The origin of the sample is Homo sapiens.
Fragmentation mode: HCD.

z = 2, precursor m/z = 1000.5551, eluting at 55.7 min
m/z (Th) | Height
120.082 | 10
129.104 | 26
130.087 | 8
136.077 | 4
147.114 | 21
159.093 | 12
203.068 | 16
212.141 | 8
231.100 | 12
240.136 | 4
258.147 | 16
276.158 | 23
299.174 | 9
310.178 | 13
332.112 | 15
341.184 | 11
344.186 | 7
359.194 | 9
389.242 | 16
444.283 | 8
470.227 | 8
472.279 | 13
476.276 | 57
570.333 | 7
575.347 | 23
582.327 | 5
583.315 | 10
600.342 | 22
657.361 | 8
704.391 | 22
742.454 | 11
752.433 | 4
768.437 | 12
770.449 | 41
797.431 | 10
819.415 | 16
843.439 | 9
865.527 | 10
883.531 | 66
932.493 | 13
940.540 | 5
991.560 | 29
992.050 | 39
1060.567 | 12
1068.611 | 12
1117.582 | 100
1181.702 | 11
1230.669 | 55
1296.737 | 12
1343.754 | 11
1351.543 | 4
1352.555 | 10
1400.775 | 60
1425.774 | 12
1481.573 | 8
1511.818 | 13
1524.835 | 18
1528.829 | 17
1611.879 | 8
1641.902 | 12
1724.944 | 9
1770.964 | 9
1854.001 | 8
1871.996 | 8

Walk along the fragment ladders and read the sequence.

The precursor's neutral mass is 1999.096 Da, given m/z 1000.5551 and charge 2+.

y series, C-terminal residue first, counted from water plus a proton (19.018):
y1 147.114: +128.096 = K
y2 276.158: +129.044 = E
y3 389.242: +113.084 = L/I
y4 476.276: +87.034 = S
y5 575.347: +99.071 = V
y6 704.391: +129.044 = E
y7 819.415: +115.024 = D
y8 932.493: +113.078 = L/I
y9 1060.567: +128.074 = Q
y10 1117.582: +57.015 = G
y11 1230.669: +113.087 = L/I
y12 1343.754: +113.085 = L/I
y13 1400.775: +57.021 = G
y14 1528.829: +128.054 = Q
y15 1641.902: +113.073 = L/I
y16 1770.964: +129.062 = E
y17 1871.996: +101.032 = T
The whole peptide (MH+) lies 128.11 above the last y ion, matching K

b ions: N-terminus first, starting mass one proton (1.007):
b(n) 359.194: +358.187 = an open gap
b(n) 472.279: +113.085 = L/I
b(n) 600.342: +128.063 = Q
b(n) 657.361: +57.019 = G
b(n) 770.449: +113.088 = L/I
b(n) 883.531: +113.082 = L/I
b(n) 940.540: +57.009 = G
b(n) 1068.611: +128.071 = Q
b(n) 1181.702: +113.091 = L/I
b(n) 1296.737: +115.035 = D
b(n) 1425.774: +129.037 = E
b(n) 1524.835: +99.061 = V
b(n) 1611.879: +87.044 = S
b(n) 1724.944: +113.065 = L/I
b(n) 1854.001: +129.057 = E
Beyond the last b ion, up to the whole peptide (MH+, less water): 128.09 = K

It matches KTELQGLIGQLDEVSLEK, which is 1999.084 Da by calculation. Note that the steps do not separate L from I.

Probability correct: 0.99
Fragment matches: y(1)-18 at 129.104, y(1)-17 at 130.087, y(1) at 147.114, b(2)-18 at 212.141, int TE at 231.100, y(2)-18 at 258.147, y(2) at 276.158, int LQG at 299.174, b(3)-18 at 341.184, int TEL at 344.186, b(3) at 359.194, y(3) at 389.242, a(4) at 444.283, b(4) at 472.279, y(4) at 476.276, y(5) at 575.347, b(5)-18 at 582.327, b(5)-17 at 583.315, b(5) at 600.342, b(6) at 657.361, y(6) at 704.391, a(7) at 742.454, b(7)-18 at 752.433, b(7) at 770.449, b(15)-18^2+ at 797.431, y(7) at 819.415, b(8)-18 at 865.527, b(8) at 883.531, y(8) at 932.493, b(9) at 940.540, precursor-18^2+ at 991.560, precursor-17^2+ at 992.050, y(9) at 1060.567, b(10) at 1068.611, y(10) at 1117.582, b(11) at 1181.702, y(11) at 1230.669, b(12) at 1296.737, y(12) at 1343.754, y(13) at 1400.775, b(13) at 1425.774, y(14)-17 at 1511.818, b(14) at 1524.835, y(14) at 1528.829, b(15) at 1611.879, y(15) at 1641.902, b(16) at 1724.944, y(16) at 1770.964, b(17) at 1854.001, y(17) at 1871.996